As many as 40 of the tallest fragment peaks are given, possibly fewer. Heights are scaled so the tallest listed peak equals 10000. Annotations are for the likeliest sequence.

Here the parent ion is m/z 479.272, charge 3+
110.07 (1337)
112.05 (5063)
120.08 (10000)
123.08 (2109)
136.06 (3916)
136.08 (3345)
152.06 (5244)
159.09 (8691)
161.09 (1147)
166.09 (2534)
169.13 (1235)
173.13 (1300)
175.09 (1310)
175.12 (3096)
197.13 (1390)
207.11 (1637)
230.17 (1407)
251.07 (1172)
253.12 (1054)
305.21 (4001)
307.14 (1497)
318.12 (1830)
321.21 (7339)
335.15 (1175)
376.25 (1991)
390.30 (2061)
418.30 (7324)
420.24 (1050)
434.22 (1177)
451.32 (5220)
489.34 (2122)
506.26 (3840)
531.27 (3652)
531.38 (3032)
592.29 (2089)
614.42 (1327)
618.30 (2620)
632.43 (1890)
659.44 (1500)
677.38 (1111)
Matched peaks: 175.12 -> y1 +R, 335.15 -> y2 +C[+57.0215], 434.22 -> y3 +V, 531.27 -> y4 +P, 618.30 -> y5 +S, 418.30 -> b1 +[+304.2071]-L, 531.38 -> b2 +I, 632.43 -> b3 +T, 318.12 -> y2-NH3, 614.42 -> b3-H2O, 390.30 -> a1, 159.09 -> immonium W, 305.21 -> intact tag
Possible identities:
* [+304.2071]-LITWSPVC[+57.0215]R (99%)
PTMs: a TMTpro tag on the N-terminus and carbamidomethylation on C8 | Elemental formula: C59[13C]7H107N15[15N]2O16S | Backbone bonds with an ion: 8 of 8 | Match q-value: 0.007 | Source protein: Glutathione peroxidase 1 (GPX1, P07203) | Location: 149-157 | Taxon: Homo sapiens | Order not shown by the fragments: none

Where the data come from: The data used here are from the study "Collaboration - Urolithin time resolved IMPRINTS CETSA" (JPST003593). Source organism: Homo sapiens. The sample: strain: HEK293; material: cells; fraction: 2. Proteins were digested with trypsin. Measured on Q Exactive (HCD).